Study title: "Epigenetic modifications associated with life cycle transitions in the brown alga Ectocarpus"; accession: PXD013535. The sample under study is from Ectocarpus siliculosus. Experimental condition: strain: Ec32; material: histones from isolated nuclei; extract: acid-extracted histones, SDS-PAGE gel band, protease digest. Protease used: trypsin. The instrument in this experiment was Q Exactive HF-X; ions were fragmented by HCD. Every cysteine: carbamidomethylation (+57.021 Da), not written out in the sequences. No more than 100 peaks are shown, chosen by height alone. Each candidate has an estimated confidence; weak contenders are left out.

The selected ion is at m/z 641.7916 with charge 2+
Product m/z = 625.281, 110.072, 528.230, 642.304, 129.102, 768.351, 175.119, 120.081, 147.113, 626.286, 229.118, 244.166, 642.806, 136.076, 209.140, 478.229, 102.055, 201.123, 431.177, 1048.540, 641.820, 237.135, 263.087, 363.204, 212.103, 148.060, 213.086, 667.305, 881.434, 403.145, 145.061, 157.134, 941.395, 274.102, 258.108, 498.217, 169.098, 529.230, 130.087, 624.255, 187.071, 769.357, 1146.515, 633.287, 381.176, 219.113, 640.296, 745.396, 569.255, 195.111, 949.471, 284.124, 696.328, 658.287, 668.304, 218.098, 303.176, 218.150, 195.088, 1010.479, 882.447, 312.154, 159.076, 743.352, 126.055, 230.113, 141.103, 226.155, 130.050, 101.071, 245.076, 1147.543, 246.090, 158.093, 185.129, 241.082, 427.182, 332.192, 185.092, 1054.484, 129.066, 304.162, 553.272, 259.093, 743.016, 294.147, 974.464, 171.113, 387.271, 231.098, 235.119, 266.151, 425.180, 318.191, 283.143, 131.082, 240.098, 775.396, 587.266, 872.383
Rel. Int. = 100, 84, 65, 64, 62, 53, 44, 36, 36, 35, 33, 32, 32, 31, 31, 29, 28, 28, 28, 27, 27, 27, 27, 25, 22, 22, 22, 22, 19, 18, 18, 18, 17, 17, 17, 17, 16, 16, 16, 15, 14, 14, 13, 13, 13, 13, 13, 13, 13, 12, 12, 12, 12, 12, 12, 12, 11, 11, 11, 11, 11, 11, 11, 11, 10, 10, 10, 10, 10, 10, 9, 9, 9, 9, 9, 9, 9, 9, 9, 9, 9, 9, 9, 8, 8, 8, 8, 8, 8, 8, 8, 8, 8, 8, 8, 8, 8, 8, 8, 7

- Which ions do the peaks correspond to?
  148.060 is y1; 263.087 is y2; 431.177 is y4; 528.230 is y5; 625.281 is y6; 696.328 is y7; 231.098 is b2; 587.266 is b6; 949.471 is b10; 130.050 is y1-H2O; 245.076 is y2-H2O; 213.086 is b2-H2O; 312.154 is b3-H2O; 427.182 is b4-H2O; 498.217 is b5-H2O; 569.255 is b6-H2O; 102.055 is a1; 633.287 is prec-NH3++; 258.108 is internal DAA; 266.151 is internal APP; 284.124 is internal PAD; 363.204 is internal APPP; 381.176 is internal PPAD; 478.229 is internal PPPAD; 529.230 is y5 isotope; 626.286 is y6 isotope

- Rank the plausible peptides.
  ETVDAAAPPPADE
Reliability: high, 99%
Not ruled out: none close